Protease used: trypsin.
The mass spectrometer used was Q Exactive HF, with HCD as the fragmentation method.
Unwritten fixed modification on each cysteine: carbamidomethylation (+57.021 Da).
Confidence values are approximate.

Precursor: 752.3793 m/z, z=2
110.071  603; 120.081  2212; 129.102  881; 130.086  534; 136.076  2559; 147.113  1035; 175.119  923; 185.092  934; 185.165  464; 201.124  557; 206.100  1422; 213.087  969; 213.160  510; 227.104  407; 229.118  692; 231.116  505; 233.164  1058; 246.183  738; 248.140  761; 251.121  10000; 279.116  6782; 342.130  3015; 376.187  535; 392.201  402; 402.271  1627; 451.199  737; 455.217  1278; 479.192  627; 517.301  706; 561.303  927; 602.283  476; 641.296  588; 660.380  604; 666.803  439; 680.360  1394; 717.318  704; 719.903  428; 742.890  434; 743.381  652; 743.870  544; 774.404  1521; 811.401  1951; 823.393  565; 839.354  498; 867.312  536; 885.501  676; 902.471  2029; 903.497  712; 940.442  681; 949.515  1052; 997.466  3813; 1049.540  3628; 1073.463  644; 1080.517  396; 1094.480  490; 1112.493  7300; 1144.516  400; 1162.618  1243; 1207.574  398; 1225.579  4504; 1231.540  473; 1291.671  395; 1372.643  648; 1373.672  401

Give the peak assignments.
mz,ion
175.119,y1
561.303,y5
660.380,y6
774.404,y7
902.471,y8
1049.540,y9
1162.618,y10
1291.671,y11
213.087,b2
342.130,b3
455.217,b4
602.283,b5
185.092,a2
743.381,prec-H2O 2+
743.870,prec-NH3 2+
120.081,immonium F

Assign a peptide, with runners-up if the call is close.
{"DPELFQNVSEGLR": "99%"}
Another precursor seems to contribute: MFIDGEMYDGVVK (2+, m/z 752.34): y1 147.113, y2 246.183, b2 279.116, b3 392.201, y4 402.271, y5 517.301, y6 680.360, y7 811.401, y8 940.442, y9 997.466, y10 1112.493, y11 1225.579, y12 1372.643